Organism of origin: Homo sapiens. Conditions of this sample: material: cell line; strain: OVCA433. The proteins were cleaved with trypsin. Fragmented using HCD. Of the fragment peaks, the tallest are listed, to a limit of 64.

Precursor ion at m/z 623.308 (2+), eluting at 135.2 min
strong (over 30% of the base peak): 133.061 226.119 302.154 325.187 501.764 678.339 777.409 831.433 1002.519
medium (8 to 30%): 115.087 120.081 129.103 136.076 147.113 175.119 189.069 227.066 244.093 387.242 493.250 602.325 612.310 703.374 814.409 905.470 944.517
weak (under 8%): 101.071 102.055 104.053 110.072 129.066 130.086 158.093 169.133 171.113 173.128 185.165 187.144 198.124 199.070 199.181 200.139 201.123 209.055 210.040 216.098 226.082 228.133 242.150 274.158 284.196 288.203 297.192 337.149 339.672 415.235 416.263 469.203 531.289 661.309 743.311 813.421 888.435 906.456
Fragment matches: immonium Q = 101.071 | immonium F = 120.081 | y1-NH3 = 158.093 | y1 = 175.119 | internal-QP-CO = 198.124 | internal-QV-CO = 200.139 | a2 = 216.098 | b2-H2O = 226.082 | internal-QP = 226.119 | b2-NH3 = 227.066 | internal-QV = 228.133 | b2 = 244.093 | internal-PQV = 325.187 | y5^2+ = 339.672 | b4 = 469.203 | y8-NH3^2+ = 493.250 | y8^2+ = 501.764 | y5-NH3 = 661.309 | y5 = 678.339 | y6 = 777.409 | y7-NH3 = 888.435 | y7 = 905.470 | y8 = 1002.519
Peptide candidates: {"DQPQVPC(+57.02)VFR": "99%"}
Mods: carbamidomethylation on C7
Calculated mass: 1244.5972 Da
Explained intensity: 57%
Bond coverage: 5 of 9
Source protein: Arylamine N-acetyltransferase 1 (NAT1, P18440)
Position in protein: 142-151